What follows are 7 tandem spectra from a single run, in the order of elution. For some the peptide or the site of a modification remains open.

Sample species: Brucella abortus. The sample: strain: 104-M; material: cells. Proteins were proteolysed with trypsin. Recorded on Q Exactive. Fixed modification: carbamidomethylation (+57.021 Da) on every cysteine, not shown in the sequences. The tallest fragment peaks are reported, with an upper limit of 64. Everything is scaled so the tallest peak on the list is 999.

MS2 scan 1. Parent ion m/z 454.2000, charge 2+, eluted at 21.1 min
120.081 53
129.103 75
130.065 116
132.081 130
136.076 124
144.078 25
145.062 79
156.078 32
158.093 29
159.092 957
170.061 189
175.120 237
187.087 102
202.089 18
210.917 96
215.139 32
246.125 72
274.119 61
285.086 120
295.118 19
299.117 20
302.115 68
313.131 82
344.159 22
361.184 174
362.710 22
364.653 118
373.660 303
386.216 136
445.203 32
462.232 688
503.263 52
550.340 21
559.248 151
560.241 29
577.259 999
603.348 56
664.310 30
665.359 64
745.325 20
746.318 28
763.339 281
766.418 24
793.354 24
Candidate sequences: {"GSWDTGER": "99%"}
Modifications: none; Formula: C37H54N12O15; Explained intensity: 71%; Cleavages seen: 5 of 7; Source protein: Corrinoid adenosyltransferase (cobO, Q57CJ3); Measured neutral mass: 906.385 Da
Marked peaks: 577.26: y5+; 159.09: immonium W; 462.23: y4+; 373.66: y6-NH3++; 763.34: y6+; 175.12: y1+; 361.18: y3+; 559.25: y5-H2O+; 313.13: b3-H2O+; 145.06: b2+; 246.13: SW-CO internal; 302.12: WD internal; 274.12: SW internal; 445.20: y4-NH3+; 158.09: y1-NH3+; 746.32: y6-NH3+; 344.16: y3-NH3+; 745.33: y6-H2O+

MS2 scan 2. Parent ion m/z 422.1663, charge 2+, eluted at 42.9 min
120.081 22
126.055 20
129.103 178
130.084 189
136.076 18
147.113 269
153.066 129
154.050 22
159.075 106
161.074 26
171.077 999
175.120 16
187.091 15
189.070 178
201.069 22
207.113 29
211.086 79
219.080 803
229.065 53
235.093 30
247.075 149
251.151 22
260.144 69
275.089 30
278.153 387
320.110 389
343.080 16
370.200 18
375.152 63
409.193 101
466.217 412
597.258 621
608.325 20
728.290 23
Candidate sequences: {"DMMGMMK": "99%"}
Modifications: none; Formula: C32H58N8O10S4; Explained intensity: 66%; Cleavages seen: 5 of 6; Source protein: Nucleoid-associated protein BruAb1_0033 (BruAb1_0033, Q57FY1); Measured neutral mass: 842.318 Da
Marked peaks: 219.08: a2+; 597.26: y5+; 466.22: y4+; 320.11: MMG internal; 278.15: y2+; 147.11: y1+; 129.10: y1-H2O+; 189.07: MG internal; 247.08: b2+; 409.19: y3+; 260.14: y2-H2O+; 229.07: b2-H2O+; 161.07: MG-CO internal

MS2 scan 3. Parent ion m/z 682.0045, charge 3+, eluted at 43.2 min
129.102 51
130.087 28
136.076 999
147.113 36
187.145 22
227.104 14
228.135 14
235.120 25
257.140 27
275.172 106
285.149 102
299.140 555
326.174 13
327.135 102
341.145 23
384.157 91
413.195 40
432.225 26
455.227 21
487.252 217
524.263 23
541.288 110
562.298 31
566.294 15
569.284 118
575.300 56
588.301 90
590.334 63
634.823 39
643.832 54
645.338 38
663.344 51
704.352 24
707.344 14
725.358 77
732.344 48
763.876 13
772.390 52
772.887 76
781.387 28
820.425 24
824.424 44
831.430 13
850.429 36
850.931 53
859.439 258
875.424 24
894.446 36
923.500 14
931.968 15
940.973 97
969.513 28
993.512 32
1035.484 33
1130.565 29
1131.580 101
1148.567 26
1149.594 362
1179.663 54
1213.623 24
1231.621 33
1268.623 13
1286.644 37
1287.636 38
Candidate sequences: {"YYGVQFHPEVVHTPDGAK": "99%"}
Modifications: none; Formula: C95H134N24O27; Explained intensity: 80%; Cleavages seen: 13 of 17; Source protein: GMP synthase [glutamine-hydrolyzing] (guaA, Q577H0); Measured neutral mass: 2042.992 Da
Marked peaks: 136.08: immonium Y; 299.14: a2+; 1149.59: y11+; 859.44: y16++; 487.25: y5+; 275.17: y3+; 327.14: b2+; 1131.58: y11-H2O+; 940.97: y17++; 384.16: b3+; 588.30: y6+; 725.36: y7+; 772.89: y14-NH3++; 575.30: y11++; 643.83: y12++; 850.93: y16-NH3++; 772.39: y14-H2O++; 129.10: y1-H2O+; 663.34: PEVVHT internal; 824.42: y8+; 413.20: QFH internal; 634.82: y12-H2O++; 1286.64: y12+; 850.43: y16-H2O++; 147.11: y1+; 562.30: PEVVH internal; 130.09: y1-NH3+; 781.39: y14++; 432.23: GVQF internal; 235.12: HP internal; 341.15: PDGA internal; 566.29: y11-H2O++; 931.97: y17-H2O++; 227.10: PE internal; 228.14: VQ internal; 923.50: y9+; 707.34: y7-H2O+; 326.17: PEV internal

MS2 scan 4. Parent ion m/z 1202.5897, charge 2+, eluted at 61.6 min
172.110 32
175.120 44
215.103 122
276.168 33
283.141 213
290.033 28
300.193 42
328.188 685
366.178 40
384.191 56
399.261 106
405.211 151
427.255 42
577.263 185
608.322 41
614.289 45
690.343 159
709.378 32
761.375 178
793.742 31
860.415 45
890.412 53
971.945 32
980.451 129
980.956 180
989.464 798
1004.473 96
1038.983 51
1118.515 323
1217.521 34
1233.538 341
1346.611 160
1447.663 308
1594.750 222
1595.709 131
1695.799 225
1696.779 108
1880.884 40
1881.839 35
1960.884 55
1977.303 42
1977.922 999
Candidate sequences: {"VDLVPGQTFTLDNNEALGDETR": "99%"}
Modifications: none; Formula: C102H162N28O39; Explained intensity: 90%; Cleavages seen: 18 of 21; Source protein: Pyruvate kinase (pyk, Q57BD3); Measured neutral mass: 2403.165 Da
Marked peaks: 1977.92: y18+; 989.46: y18++; 328.19: b3+; 1233.54: y11+; 1118.52: y10+; 1447.66: y13+; 1695.80: y15+; 1594.75: y14+; 283.14: PGQ internal; 577.26: y5+; 980.96: y18-NH3++; 761.38: y7+; 1346.61: y12+; 690.34: y6+; 405.21: y3+; 980.45: y18-H2O++; 215.10: b2+; 399.26: a4+; 1004.47: y9+; 384.19: PGQT internal; 1960.88: y18-NH3+; 890.41: y8+; 1038.98: y19++; 175.12: y1+; 427.26: b4+; 300.19: a3+; 1880.88: y17+; 276.17: y2+; 709.38: b7+

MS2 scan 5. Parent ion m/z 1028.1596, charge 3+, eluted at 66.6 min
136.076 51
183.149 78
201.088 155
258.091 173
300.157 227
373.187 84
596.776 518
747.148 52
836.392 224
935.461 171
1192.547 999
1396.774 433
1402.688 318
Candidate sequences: {"EAVIDPFANSYVSGETPIPCVSCNQTVK": "60%"}
Measured neutral mass: 3081.457 Da
Marked peaks: 1192.55: y10+; 596.78: y10++; 1402.69: y12+; 300.16: b3+; 836.39: y7+; 258.09: PC internal; 935.46: y8+; 201.09: b2+; 136.08: immonium Y

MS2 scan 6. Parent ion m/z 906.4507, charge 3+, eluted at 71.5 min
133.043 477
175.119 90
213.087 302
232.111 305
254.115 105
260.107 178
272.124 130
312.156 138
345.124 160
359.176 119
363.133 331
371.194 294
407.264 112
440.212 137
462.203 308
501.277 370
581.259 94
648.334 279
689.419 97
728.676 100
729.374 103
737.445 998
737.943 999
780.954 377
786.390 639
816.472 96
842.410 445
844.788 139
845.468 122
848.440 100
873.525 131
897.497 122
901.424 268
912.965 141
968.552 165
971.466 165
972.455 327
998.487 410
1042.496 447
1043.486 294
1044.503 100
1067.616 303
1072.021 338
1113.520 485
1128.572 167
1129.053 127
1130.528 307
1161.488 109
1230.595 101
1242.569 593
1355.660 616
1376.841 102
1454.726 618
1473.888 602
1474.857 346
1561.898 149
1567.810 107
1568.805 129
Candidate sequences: {"TTCVLFGDGAGAIVLEAAEGHGLTSDR": "99%"}
Modifications: only the fixed ones; Formula: C115H185N33O41S; Explained intensity: 41%; Cleavages seen: 15 of 26; Source protein: Beta-ketoacyl-[acyl-carrier-protein] synthase III (fabH, Q57DX4); Measured neutral mass: 2716.330 Da
Marked peaks: 1454.73: y14+; 1355.66: y13+; 1242.57: y12+; 1113.52: y11+; 133.04: immonium C(cam); 1042.50: y10+; 842.41: y8+; 998.49: y21++; 1072.02: y22++; 363.13: b3+; 462.20: b4+; 648.33: y6+; 1128.57: y23++; 971.47: y9+; 345.12: b3-H2O+; 272.12: EAA internal; 1568.81: y15+ isotope; 1567.81: y15+; 254.12: EAA-H2O internal; 848.44: y17++; 175.12: y1+
Likely interfering peptide: VSPDVQANYLASPPLVVAHALAGTVTK (3+, m/z 906.83): 689.42: y7+; 968.55: y10+; 1067.62: y11+; 1473.89: y15+

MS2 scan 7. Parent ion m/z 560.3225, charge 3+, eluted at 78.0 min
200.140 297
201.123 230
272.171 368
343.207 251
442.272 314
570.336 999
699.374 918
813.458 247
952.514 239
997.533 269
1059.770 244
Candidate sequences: {"NLVELIGQIEQVAPR": "90%"}
Modifications: none; Formula: C74H127N21O23; Explained intensity: 78%; Cleavages seen: 6 of 14; Source protein: Cyclic nucleotide-binding protein (BruAb1_1980, Q57AQ0); Measured neutral mass: 1677.946 Da
Marked peaks: 570.34: y5+; 699.37: y6+; 272.17: y2+; 442.27: y4+; 200.14: a2+; 997.53: y9+; 343.21: y3+